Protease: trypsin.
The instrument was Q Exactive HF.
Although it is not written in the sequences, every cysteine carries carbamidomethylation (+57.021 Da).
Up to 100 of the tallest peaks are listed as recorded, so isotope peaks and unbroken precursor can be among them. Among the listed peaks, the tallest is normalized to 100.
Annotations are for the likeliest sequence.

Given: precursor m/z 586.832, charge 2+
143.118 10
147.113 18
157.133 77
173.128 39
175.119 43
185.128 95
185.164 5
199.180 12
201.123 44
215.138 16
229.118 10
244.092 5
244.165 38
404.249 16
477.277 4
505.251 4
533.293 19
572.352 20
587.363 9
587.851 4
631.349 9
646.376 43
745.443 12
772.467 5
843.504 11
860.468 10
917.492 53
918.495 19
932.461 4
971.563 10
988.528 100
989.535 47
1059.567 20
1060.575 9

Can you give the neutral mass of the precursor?
(m/z − 1.00728) × 2 = 1171.649 Da.

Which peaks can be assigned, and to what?
y1 +K (147.113), y4 +GTV (404.249), y5 +E (533.293), y6 +I (646.376), y7 +V (745.443), y8 +D (860.468), y9 +G (917.492), y10 +A (988.528), y11 +A (1059.567), b2 +LA (185.128), a2 (157.133), internal-TV-CO (173.128), internal-TV (201.123), internal-AGD (244.092), y9 isotope (918.495), y10 isotope (989.535), y11 isotope (1060.575)

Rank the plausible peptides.
  LAAGDVIEGTVK (confident, 99%)